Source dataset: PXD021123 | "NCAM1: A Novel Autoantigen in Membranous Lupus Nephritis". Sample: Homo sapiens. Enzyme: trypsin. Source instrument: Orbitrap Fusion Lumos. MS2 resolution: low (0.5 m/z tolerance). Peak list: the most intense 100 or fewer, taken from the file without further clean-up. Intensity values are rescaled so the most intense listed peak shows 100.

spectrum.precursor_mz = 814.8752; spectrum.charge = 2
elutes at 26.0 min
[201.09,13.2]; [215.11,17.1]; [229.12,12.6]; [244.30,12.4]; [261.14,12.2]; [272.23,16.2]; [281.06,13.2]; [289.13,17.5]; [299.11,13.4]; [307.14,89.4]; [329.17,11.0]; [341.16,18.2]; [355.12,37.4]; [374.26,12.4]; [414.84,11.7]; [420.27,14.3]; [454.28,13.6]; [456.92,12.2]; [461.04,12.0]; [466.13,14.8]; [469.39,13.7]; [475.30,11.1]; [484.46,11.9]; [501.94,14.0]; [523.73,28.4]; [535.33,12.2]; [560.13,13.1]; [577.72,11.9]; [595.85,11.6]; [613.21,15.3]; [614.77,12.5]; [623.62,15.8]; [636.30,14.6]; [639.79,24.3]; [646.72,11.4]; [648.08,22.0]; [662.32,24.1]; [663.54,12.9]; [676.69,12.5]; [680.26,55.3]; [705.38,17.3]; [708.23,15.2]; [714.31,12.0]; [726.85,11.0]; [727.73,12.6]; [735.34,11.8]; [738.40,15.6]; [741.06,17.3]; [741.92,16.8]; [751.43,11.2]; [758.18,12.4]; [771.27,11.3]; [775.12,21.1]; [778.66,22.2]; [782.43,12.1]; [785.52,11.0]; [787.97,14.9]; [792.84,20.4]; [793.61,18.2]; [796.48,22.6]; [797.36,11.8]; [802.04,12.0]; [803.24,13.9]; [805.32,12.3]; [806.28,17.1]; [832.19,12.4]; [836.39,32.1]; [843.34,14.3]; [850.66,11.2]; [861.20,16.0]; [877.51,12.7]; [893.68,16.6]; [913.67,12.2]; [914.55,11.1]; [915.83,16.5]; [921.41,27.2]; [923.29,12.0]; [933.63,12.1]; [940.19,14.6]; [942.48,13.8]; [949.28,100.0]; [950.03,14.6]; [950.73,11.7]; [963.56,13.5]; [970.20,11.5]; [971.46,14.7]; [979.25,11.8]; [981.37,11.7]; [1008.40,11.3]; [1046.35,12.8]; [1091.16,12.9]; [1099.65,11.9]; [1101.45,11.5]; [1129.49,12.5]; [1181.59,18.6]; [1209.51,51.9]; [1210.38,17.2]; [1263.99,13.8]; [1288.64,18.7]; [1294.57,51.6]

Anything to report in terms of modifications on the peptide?
Yes. Modification(s): carbamidomethylation on C4 and carbamidomethylation on C12.

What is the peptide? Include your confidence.
SRDC(cam)ESTLPYIC(cam)K (0.99)

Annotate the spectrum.
b2 at 244.30, y2-H2O at 289.13, y2 at 307.14, b3-H2O at 341.16, y3 at 420.27, b5 at 648.08, y5 at 680.26, b6 at 735.34, b7 at 836.39, b8 at 949.28, y8 at 981.37, b9 at 1046.35, b10 at 1209.51, b10 M+1 at 1210.38